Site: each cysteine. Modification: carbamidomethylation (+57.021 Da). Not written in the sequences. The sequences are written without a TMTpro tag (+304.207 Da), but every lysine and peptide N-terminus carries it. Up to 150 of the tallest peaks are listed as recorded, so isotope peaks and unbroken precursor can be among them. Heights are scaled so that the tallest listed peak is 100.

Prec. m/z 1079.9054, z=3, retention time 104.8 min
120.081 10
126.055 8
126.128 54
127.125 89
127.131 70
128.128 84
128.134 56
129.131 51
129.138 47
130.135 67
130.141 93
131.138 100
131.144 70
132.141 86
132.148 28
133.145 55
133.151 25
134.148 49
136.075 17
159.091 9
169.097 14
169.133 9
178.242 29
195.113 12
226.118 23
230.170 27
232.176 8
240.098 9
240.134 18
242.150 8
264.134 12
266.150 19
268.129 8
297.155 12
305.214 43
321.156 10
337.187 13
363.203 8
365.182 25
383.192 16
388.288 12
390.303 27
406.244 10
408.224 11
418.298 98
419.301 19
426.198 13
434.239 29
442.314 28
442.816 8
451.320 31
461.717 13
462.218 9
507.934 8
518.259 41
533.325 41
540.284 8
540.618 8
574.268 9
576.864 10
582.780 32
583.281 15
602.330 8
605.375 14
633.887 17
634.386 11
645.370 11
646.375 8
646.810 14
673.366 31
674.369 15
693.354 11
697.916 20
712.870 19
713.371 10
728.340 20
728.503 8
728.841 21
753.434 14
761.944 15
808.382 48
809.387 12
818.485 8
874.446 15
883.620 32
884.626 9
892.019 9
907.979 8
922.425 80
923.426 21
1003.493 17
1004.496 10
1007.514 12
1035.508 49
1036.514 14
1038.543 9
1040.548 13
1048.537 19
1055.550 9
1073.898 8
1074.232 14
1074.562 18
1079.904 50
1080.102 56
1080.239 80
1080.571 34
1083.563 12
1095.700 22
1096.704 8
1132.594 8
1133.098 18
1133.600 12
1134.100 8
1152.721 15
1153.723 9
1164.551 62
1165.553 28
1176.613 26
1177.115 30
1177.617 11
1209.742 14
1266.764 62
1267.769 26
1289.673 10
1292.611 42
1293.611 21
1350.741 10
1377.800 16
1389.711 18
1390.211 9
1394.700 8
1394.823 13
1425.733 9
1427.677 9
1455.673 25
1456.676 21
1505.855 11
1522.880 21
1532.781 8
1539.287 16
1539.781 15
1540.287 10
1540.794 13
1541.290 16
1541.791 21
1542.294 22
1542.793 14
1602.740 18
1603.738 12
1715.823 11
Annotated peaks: 451.320 -> y(1) +K, 883.620 -> y(2) +K, 442.314 -> y(2)++, 1095.700 -> y(4) +PD, 1152.721 -> y(5) +G, 576.864 -> y(5)++, 1209.742 -> y(6) +G, 605.375 -> y(6)++, 1266.764 -> y(7) +G, 633.887 -> y(7)++, 1394.823 -> y(8) +Q, 697.916 -> y(8)++, 1522.880 -> y(9) +Q, 761.944 -> y(9)++, 818.485 -> y(10)++ +I, 892.019 -> y(11)++ +F, 418.298 -> b(1) +I, 533.325 -> b(2) +D, 693.354 -> b(3) +C, 808.382 -> b(4) +D, 922.425 -> b(5) +N, 1035.508 -> b(6) +L, 1164.551 -> b(7) +E, 1292.611 -> b(8) +Q, 1455.673 -> b(9) +Y, 1602.740 -> b(10) +F, 1715.823 -> b(11) +I, 1377.800 -> y(8)-NH3, 1505.855 -> y(9)-NH3, 753.434 -> y(9)-NH3++, 390.303 -> a(1), 1007.514 -> a(6), 1427.677 -> a(9), 1073.898 -> parent-H2O+++, 1079.904 -> parent+++, 242.150 -> internal IQ, 120.081 -> imm F, 136.075 -> imm Y, 305.214 -> intact tag, 126.128 -> tag reporter, 127.125 -> tag reporter, 127.131 -> tag reporter, 128.128 -> tag reporter, 128.134 -> tag reporter, 129.131 -> tag reporter, 129.138 -> tag reporter, 130.135 -> tag reporter, 130.141 -> tag reporter, 131.138 -> tag reporter, 131.144 -> tag reporter, 132.141 -> tag reporter, 132.148 -> tag reporter, 133.145 -> tag reporter, 133.151 -> tag reporter, 134.148 -> tag reporter, 419.301 -> b(1) iso1, 442.816 -> y(2)++ iso1, 634.386 -> y(7)++ iso1, 809.387 -> b(4) iso1, 884.626 -> y(2) iso1, 923.426 -> b(5) iso1, 1036.514 -> b(6) iso1, 1074.232 -> parent-H2O+++ iso1, 1074.562 -> parent-H2O+++ iso2, 1080.239 -> parent+++ iso1, 1080.571 -> parent+++ iso2, 1096.704 -> y(4) iso1, 1153.723 -> y(5) iso1, 1165.553 -> b(7) iso1, 1267.769 -> y(7) iso1, 1293.611 -> b(8) iso1, 1456.676 -> b(9) iso1, 1603.738 -> b(10) iso1
Interpretation: IDCDNLEQYFIQQGGGPDKK - 0.99
Molecular formula: C124[13C]21H228N30[15N]6O44S; Calculated monoisotopic mass: 3236.6957 Da; Bonds covered: 18 of 19; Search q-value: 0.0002; Protein: ATP-dependent RNA helicase DDX1 (DDX1, Q92499); Species: Homo sapiens; Neutral mass: 3236.694 Da; Residues whose order the peaks leave open: P17-D18

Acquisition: The sample was prepared from Homo sapiens. Recorded for this sample: strain: GSC456; material: glioblastoma stem cells; health: glioblastoma; fraction: 04. Proteolytic enzyme: trypsin. The spectra come from Orbitrap Fusion Lumos, and fragmentation was by HCD.